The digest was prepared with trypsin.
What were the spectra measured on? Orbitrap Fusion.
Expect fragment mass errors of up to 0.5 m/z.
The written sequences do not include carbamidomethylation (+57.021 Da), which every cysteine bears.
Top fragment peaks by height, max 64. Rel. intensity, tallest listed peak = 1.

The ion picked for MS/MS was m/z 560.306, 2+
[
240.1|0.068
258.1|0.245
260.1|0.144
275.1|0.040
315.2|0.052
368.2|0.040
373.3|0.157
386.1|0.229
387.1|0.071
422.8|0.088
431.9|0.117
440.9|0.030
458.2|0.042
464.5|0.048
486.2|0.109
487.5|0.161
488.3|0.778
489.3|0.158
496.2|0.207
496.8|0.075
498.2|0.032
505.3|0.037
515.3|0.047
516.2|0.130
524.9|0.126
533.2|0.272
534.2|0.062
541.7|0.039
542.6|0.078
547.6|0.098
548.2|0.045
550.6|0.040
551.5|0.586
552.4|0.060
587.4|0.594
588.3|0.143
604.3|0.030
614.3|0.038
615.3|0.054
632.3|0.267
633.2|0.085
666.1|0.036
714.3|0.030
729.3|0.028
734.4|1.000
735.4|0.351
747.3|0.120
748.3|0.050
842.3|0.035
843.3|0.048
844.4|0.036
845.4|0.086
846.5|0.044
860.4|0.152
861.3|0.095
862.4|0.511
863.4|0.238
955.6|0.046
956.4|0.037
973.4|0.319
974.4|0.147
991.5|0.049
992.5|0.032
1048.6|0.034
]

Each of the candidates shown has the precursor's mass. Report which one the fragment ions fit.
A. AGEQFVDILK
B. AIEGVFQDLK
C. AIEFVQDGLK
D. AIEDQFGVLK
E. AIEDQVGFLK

Choice A, AGEQFVDILK. Tally of matched b and y ions: 19 for A, 5 for B, 6 for C, 5 for D and 6 for E.

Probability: 0.99
Peaks accounted for:
y(2): 260.1
y(3): 373.3
y(4): 488.3
y(5): 587.4
y(6): 734.4
y(7): 862.4
y(7) 2+: 431.9
y(8): 991.5
y(8) 2+: 496.2
y(9): 1048.6
y(9) 2+: 524.9
b(3): 258.1
b(4): 386.1
b(5): 533.2
b(6): 632.3
b(7): 747.3
b(8): 860.4
b(9): 973.4
y(7)-NH3: 845.4
y(7)-H2O 2+: 422.8
b(3)-H2O: 240.1
b(4)-H2O: 368.2
b(5)-H2O: 515.3
b(5)-NH3: 516.2
b(6)-H2O: 614.3
b(6)-NH3: 615.3
b(7)-H2O: 729.3
b(8)-H2O: 842.3
b(8)-NH3: 843.3
b(9)-H2O: 955.6
prec-H2O 2+: 551.5
b(4) 13C: 387.1
y(4) 13C: 489.3
b(5) 13C: 534.2
y(5) 13C: 588.3
b(6) 13C: 633.2
y(6) 13C: 735.4
b(7) 13C: 748.3
y(7)-NH3 13C: 846.5
b(8) 13C: 861.3
y(7) 13C: 863.4
b(9) 13C: 974.4
y(8) 13C: 992.5